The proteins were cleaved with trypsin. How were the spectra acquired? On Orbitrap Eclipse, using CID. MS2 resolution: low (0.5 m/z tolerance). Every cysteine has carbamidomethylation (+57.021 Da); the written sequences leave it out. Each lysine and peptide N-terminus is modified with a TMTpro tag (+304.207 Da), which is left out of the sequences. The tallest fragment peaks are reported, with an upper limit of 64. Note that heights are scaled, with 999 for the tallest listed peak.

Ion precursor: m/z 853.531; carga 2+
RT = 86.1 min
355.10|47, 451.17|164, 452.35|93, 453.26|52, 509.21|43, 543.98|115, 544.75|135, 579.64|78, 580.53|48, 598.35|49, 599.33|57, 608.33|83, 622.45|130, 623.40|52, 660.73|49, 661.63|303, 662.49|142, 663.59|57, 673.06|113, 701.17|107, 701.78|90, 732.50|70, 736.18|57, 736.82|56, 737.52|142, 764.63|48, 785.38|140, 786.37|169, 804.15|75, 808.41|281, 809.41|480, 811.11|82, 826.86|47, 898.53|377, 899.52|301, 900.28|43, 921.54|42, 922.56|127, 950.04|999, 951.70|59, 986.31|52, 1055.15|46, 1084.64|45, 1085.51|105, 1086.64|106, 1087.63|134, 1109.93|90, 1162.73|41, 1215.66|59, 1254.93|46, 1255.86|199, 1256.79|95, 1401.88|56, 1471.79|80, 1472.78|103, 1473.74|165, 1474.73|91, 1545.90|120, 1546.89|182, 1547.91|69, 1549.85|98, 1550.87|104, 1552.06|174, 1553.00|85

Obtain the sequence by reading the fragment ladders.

Charge 2+ and m/z 853.531 put the neutral mass of the precursor at 1705.047 Da.

Start at 19.018 (water plus a proton) and follow the y series from the C-terminus:
y1 451.17: +432.15 = K(+304.21)
y2 598.35: +147.18 = F
y4 808.41: +210.06 = a gap that could be L/I + P
y5 921.54: +113.13 = L/I
y6 1084.64: +163.10 = Y
y8 1254.93: +170.29 = a gap that could be A + V, or G + L/I
From the last y ion to the whole peptide (MH+): 451.12 = F with the terminal +304.21

b-ion series, N-terminus onward, starting at 1.007 (a proton):
b2 509.21: +508.20 = a gap that could be F + G, or G + M(+15.99), after taking off the terminal +304.21
b3 622.45: +113.24 = L/I
b4 785.38: +162.93 = Y
b5 898.53: +113.15 = L/I
b(n) 1255.86: +357.33 = a stretch of undetermined residues
The gap from the last b ion to the whole peptide (MH+, less water) is 432.18, which corresponds to K(+304.21)

Across the two ladders, b 509.21 to the complement of y 1254.93: 57.08 = G

Partial sequence: FGLYL[210.06]FK. L = Leu or Ile.

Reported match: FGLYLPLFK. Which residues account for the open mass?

The gap of 210.06 is PL, calculated 210.137.
Total: 1705.046 Da calculated, 1705.047 Da from the precursor.

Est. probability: 0.99
Peak labels: 451.17 = y1; 598.35 = y2; 808.41 = y4; 921.54 = y5; 1084.64 = y6; 599.33 = y7(2+); 1254.93 = y8; 509.21 = b2; 622.45 = b3; 785.38 = b4; 898.53 = b5; 1255.86 = b8; 623.40 = b3+i; 1256.79 = b8+i